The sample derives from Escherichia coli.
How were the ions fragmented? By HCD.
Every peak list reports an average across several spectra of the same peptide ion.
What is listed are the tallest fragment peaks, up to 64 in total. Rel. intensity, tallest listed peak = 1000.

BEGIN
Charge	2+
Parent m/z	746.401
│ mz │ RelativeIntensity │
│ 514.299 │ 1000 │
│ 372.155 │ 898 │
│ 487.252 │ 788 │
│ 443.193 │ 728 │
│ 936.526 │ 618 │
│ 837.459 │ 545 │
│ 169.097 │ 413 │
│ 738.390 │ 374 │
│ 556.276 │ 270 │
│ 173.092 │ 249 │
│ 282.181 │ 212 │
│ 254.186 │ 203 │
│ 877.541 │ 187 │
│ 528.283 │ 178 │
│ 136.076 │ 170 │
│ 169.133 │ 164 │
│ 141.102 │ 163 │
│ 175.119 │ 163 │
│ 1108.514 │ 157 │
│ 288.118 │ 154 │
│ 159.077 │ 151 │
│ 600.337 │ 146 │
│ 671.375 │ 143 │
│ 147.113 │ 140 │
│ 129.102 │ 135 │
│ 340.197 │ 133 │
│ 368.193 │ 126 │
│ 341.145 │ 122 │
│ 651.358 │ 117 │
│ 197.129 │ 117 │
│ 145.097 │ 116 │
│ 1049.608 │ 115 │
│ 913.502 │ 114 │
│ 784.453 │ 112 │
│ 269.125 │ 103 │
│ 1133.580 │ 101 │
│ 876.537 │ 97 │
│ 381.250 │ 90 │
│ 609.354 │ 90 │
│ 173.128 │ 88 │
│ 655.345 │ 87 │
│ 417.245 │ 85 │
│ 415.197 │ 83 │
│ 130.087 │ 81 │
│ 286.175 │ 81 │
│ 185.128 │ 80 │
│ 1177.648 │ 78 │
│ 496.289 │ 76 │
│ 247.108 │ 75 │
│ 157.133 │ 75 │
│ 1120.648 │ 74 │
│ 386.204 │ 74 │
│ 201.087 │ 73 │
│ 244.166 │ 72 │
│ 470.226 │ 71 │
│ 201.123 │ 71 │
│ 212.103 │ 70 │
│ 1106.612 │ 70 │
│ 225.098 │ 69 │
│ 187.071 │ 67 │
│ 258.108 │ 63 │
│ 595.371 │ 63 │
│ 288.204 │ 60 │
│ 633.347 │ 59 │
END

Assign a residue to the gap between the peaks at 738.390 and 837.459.
The difference is 99.069, which corresponds to valine (V), residue mass 99.068.

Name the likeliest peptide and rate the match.
- Q(-17.03)YPAIVVSHPGGGVK (99%)

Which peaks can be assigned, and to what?
ion	m/z
y1-H2O	129.102
y1-NH3	130.087
Y immonium	136.076
PA-CO internal	141.102
y1	147.113
AI-CO internal	157.133
PA internal	169.097
AI internal	185.128
PGG internal	212.103
SH internal	225.098
a2	247.108
PGGG internal	269.125
PAI internal	282.181
y3-NH3	286.175
PGGGV internal	368.193
b3	372.155
PAIV internal	381.250
a4	415.197
y5	417.245
b4	443.193
y6	514.299
a5	528.283
b5	556.276
y13^2+	609.354
y7	651.358
b6	655.345
y8	738.390
y9	837.459
y10	936.526
y11	1049.608
y12	1120.648

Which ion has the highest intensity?
m/z 514.299 is assigned as y6, that is, the last 6 residues (PGGGVK), charge 1+.

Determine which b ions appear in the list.
b3, b4, b5 and b6.

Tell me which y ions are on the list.
y1, y5, y6, y7, y8, y9, y10, y11, y12 and y13.